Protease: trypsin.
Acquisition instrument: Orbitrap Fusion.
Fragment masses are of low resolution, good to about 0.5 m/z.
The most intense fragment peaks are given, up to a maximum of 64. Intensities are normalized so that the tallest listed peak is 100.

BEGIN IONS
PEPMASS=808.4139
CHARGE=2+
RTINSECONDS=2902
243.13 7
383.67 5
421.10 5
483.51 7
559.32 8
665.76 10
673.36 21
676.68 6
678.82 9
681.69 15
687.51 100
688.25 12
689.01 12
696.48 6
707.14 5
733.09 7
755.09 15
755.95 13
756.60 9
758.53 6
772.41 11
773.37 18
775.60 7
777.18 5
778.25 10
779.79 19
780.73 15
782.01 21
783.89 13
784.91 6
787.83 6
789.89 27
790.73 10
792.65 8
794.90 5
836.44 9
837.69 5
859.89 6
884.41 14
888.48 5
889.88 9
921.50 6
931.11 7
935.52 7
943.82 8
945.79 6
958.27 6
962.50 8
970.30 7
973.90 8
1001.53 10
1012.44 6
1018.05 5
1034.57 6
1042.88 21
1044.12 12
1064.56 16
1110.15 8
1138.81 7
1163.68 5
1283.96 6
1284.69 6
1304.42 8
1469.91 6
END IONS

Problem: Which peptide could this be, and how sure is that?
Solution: LEPIVEVYNPEGEK (99%)

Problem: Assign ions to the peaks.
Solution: 243.13 is b2; 559.32 is y5; 673.36 is y6; 687.51 is y12++; 836.44 is y7; 935.52 is y8; 1064.56 is y9; 1163.68 is y10; 1469.91 is b13